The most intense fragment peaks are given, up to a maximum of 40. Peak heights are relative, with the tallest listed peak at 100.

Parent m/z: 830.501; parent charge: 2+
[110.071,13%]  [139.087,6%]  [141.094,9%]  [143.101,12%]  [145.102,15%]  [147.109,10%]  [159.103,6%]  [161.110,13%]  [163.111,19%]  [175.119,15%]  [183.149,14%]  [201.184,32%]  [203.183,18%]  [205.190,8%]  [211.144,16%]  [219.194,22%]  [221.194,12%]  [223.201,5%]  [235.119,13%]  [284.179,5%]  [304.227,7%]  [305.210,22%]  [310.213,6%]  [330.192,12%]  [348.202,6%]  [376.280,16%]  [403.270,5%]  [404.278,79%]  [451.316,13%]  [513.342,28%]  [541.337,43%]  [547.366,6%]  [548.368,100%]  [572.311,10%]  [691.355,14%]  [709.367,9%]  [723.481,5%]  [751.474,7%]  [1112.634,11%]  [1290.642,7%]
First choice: [iTRAQ8plex]-VHPIVFDPK[iTRAQ8plex] (0.99)
Modifications: an iTRAQ 8-plex tag on the N-terminus and an iTRAQ 8-plex tag on K9
Molecular formula: C65[13C]14H126N18[15N]2O18
Explained intensity: 59%
Cleavages seen: 5 of 8
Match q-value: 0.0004
Organism: Phaeodactylum tricornutum
Neutral mass: 1658.987 Da
Order taken from the database: P3-I4, V5-D7
Marked peaks: 110.071 -> imm. H, 183.149 -> internal PI-CO, 211.144 -> internal PI, 235.119 -> internal HP, 305.210 -> whole tag, 310.213 -> internal PIV, 348.202 -> internal HPI, 376.280 -> a1+, 404.278 -> b1+, 451.316 -> y1+, 513.342 -> a2+, 541.337 -> b2+, 548.368 -> y2+, 723.481 -> a4+, 751.474 -> b4+, 1112.634 -> b7+

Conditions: Sample organism: Phaeodactylum tricornutum. Sample conditions: material: cells. Peptides were produced with trypsin as the protease. Recorded on LTQ Orbitrap Velos.